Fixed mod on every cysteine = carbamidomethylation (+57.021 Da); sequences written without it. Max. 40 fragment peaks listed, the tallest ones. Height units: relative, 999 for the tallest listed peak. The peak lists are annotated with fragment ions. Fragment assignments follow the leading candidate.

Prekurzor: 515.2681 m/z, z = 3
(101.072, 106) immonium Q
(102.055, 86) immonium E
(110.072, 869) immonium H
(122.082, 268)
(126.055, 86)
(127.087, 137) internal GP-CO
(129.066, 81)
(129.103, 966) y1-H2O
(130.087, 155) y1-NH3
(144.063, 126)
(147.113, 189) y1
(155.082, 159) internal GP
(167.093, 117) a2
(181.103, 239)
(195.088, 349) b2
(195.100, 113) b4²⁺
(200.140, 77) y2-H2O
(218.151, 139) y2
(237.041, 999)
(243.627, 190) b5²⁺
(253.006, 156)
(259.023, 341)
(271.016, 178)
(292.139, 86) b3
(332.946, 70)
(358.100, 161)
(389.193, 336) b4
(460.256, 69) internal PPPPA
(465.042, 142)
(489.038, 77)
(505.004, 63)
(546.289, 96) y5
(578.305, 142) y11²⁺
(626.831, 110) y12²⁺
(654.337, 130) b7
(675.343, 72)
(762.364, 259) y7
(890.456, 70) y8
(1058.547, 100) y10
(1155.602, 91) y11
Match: HGPPPPAKSEAEQAK [very high]
Mods: none
Elemental formula: C67H106N20O22
Monoisotopic mass: 1542.7791 Da
Error: +2.2 ppm
Share of listed intensity explained: 63%
Bonds covered: 9 of 14
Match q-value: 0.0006
Measured neutral mass: 1542.782 Da

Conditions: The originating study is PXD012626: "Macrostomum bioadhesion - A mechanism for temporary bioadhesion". This sample is of Macrostomum lignano origin. The study identifies the proteins behind temporary adhesion in the flatworm Macrostomum lignano. Adhesive footprints from intact and tail-amputated worms, deglycosylated tail tissue, and lectin PNA pull-downs with blocked-lectin controls were analysed by LC-MS/MS after digestion with different proteases. The sample: strain: DV1. The proteins underwent trypsin digestion. Instrument: Q Exactive, HCD.